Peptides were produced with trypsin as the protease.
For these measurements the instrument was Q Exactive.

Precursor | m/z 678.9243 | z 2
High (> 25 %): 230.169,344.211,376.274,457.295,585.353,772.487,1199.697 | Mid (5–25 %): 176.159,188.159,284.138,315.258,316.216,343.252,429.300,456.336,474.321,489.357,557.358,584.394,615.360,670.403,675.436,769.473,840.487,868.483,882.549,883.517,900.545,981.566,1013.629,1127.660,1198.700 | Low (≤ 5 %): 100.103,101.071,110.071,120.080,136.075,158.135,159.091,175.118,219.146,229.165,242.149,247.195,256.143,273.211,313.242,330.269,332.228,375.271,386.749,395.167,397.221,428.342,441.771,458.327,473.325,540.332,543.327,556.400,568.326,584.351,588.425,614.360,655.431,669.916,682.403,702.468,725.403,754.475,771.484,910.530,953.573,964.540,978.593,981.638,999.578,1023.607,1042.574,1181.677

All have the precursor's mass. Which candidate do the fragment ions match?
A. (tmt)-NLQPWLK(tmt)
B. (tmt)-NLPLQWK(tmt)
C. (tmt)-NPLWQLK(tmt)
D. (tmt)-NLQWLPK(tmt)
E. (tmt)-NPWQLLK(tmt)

Candidate A. Per candidate, the matched b and y ions number 13 for A, 6 for B, 6 for C, 10 for D and 6 for E.

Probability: 99%
What each peak is: Imm-Q at 101.071, Imm-W at 159.091, intact tag at 230.169, int(LQ) at 242.149, int(PW-CO) at 256.143, int(PW) at 284.138, a1 at 316.216, b1 at 344.211, y1 at 376.274, y4 2+ at 386.749, int(PWL) at 397.221, a2 at 429.300, b2 at 457.295, y2 at 489.357, a3 at 557.358, b3-NH3 at 568.326, b3 at 585.353, precursor-H2O 2+ at 669.916, precursor-NH3 2+ at 670.403, y3 at 675.436, b4 at 682.403, y4-H2O at 754.475, y4 at 772.487, a5 at 840.487, b5 at 868.483, y5-NH3 at 883.517, y5 at 900.545, a6 at 953.573, b6-NH3 at 964.540, b6 at 981.566, y6 at 1013.629